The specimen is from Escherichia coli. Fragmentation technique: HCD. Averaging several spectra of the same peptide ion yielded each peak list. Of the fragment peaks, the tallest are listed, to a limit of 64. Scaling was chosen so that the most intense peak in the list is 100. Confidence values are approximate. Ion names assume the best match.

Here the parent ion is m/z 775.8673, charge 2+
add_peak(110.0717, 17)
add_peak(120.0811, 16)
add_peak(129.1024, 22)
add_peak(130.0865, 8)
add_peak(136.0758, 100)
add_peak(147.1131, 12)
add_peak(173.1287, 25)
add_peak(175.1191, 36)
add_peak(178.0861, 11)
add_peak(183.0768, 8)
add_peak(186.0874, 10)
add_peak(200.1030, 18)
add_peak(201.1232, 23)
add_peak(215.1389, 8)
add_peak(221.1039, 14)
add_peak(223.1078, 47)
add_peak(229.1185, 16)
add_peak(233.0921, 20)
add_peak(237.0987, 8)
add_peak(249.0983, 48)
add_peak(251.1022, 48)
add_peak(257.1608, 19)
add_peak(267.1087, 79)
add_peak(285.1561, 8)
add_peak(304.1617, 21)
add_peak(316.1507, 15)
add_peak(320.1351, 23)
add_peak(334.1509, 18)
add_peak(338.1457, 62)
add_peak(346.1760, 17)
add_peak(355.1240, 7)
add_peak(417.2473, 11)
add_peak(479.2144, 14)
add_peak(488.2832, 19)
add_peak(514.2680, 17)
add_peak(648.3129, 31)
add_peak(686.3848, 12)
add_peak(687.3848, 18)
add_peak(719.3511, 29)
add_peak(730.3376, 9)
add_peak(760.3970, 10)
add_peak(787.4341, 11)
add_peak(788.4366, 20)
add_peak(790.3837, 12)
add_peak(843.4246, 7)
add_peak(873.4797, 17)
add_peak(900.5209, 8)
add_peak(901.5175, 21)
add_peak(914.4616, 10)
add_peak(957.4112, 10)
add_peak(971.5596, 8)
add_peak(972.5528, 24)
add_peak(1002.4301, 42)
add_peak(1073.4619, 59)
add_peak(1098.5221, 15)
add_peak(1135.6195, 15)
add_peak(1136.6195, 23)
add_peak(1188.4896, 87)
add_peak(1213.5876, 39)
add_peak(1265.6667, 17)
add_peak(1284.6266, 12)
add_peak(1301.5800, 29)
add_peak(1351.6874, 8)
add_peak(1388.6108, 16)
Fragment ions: {"147.1131": "y1", "514.2680": "y4", "730.3376": "y6", "843.4246": "y7", "914.4616": "y8", "1213.5876": "y10", "1284.6266": "y11", "267.1087": "b2", "338.1457": "b3", "129.1024": "y1-H2O", "130.0865": "y1-NH3", "1098.5221": "y9-H2O", "249.0983": "b2-H2O", "320.1351": "b3-H2O", "110.0717": "H immonium", "120.0811": "F immonium", "136.0758": "Y immonium"}
Rank 1: EHAPW[+15.9949]ALTDYGFK
Match confidence: 0.95
Alternative assignments: none found
Modifications: oxidation on W5
Chemical formula: C73H99N17O21
Calculated mass: 1549.7201 Da
Matched intensity: 34%
From protein: 3-isopropylmalate dehydratase small subunit (leuD, P30126)
Protein positions: 87-99
Taxon: Escherichia coli
Stretches of unproven order: E1-H2, P4-W5, T8-D9, Y10-F12